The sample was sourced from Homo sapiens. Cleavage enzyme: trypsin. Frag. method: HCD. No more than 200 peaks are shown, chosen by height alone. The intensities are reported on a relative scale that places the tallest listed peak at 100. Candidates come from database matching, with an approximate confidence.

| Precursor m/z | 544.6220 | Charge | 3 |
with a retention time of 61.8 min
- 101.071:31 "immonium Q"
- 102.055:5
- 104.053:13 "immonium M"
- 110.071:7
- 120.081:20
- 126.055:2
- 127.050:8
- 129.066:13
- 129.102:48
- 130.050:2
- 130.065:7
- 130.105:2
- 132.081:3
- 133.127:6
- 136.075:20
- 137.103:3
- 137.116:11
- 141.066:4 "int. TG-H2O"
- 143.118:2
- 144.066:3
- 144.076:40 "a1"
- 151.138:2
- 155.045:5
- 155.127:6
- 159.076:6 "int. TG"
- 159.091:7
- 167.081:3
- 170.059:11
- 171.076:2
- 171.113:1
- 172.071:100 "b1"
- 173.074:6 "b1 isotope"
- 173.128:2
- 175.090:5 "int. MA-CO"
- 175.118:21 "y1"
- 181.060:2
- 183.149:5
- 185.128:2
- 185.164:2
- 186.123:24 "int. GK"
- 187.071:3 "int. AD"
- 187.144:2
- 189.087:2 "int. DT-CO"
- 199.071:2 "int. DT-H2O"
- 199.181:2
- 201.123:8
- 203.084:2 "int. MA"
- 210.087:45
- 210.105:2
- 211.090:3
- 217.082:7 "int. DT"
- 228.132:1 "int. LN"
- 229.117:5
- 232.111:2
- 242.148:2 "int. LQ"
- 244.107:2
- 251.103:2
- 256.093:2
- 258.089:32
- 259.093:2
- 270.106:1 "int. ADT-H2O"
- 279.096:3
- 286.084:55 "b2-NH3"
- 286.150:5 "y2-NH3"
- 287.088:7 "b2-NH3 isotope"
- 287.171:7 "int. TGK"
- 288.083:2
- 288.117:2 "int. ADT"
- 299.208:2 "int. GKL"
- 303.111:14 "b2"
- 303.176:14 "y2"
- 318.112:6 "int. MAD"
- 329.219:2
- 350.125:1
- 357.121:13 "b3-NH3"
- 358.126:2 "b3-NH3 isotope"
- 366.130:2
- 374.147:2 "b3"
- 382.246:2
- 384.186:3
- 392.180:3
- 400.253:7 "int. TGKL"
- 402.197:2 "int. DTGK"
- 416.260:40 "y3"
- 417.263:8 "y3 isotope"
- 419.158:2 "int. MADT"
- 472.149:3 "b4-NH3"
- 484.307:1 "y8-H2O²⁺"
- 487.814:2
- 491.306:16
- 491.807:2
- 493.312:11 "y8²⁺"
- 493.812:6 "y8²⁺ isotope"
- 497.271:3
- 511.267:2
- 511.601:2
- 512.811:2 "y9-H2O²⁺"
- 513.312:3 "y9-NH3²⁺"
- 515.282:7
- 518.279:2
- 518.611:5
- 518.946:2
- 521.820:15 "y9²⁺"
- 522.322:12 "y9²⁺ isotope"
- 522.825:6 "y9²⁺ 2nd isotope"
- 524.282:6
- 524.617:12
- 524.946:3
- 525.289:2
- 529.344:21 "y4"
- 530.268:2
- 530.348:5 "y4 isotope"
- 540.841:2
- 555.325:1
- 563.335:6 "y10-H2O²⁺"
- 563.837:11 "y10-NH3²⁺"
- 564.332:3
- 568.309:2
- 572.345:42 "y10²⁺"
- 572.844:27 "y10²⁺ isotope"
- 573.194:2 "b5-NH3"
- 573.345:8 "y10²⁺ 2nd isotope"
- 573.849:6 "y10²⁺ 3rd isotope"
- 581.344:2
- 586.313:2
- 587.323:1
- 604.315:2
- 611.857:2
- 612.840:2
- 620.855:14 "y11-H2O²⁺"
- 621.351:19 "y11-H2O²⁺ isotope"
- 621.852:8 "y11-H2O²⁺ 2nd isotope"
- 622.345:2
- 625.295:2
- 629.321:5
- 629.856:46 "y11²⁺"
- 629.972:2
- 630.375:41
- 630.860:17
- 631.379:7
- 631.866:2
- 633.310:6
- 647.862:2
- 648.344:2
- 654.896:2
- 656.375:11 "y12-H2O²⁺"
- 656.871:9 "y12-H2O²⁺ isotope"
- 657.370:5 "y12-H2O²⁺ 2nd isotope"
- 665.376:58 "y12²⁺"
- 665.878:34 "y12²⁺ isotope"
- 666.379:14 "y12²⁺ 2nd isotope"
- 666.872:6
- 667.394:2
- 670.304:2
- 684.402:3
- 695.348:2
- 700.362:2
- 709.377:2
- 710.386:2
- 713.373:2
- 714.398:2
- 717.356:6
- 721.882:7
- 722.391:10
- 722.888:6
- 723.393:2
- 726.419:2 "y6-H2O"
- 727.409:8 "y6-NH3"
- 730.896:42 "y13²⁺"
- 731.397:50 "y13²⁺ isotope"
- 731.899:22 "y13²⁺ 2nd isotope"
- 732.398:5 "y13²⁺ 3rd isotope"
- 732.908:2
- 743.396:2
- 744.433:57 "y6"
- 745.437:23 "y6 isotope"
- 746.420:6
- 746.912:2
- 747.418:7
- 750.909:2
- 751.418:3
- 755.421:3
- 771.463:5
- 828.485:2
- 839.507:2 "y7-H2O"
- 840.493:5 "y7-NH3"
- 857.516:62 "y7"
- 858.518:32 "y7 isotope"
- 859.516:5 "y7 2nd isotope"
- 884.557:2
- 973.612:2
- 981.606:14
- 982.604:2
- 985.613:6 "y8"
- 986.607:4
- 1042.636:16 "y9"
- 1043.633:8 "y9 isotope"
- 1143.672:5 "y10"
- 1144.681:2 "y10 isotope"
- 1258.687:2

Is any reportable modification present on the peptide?
Yes. On the peptide: carbamylation on the N-terminus.

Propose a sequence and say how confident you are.
(+43.01)-QMADTGKLNTLLQR
ID confidence: confident
Could also be: none close